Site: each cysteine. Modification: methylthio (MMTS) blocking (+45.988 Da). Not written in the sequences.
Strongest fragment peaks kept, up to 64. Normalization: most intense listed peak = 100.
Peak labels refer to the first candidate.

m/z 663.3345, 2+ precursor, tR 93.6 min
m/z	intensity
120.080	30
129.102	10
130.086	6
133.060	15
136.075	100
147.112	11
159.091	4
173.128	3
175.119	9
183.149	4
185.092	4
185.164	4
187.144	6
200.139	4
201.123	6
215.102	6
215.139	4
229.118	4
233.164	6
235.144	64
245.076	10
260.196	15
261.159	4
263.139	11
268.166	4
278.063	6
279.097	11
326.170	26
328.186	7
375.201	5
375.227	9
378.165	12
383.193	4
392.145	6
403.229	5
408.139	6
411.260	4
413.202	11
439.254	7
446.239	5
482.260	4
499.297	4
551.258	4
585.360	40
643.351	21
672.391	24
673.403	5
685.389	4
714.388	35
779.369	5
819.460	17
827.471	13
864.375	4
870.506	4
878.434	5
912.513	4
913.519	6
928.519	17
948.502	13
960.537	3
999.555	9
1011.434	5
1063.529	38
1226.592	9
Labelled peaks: 136.075 [imm(Y)]; 235.144 [a2]; 585.360 [y5]; 1063.529 [y9]; 120.080 [imm(F)]; 326.170 [int. PLD]; 672.391 [y6]; 819.460 [y7]; 260.196 [y2]; 948.502 [y8]; 378.165 [b3]; 413.202 [int. SPLD]; 279.097 [int. YD]; 147.112 [y1]; 263.139 [b2]; 129.102 [y1-H2O]; 245.076 [int. DE]; 375.227 [y3]; 1226.592 [y10]; 439.254 [int. PLDL]; 328.186 [y6-NH3 2+]; 408.139 [int. YDE]; 201.123 [int. LD-CO]; 130.086 [y1-NH3]; 392.145 [int. DEF]; 185.092 [int. SP]; 229.118 [int. LD]
Rank 1: VYDEFSPLDLK
Probability: 99%
Also possible: none found
Mods: none; Elemental formula: C62H92N12O20; Mass error: -0.5 ppm; Share of listed intensity explained: 67%; Bonds covered: 9 of 10; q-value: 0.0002; Residues whose order the peaks leave open: P7-L8
Likely co-fragmented peptide: VDLATIAGSGPLGR (2+), giving 175.119 [y1]; 215.102 [b2]; 499.297 [y5]; 643.351 [y7]; 714.388 [y8]; 827.471 [y9]; 928.519 [y10]; 999.555 [y11]

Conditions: The sample was taken from Marchantia polymorpha. Proteins were proteolysed with trypsin. Spectra were acquired by HCD fragmentation; the instrument was Orbitrap Exploris 480.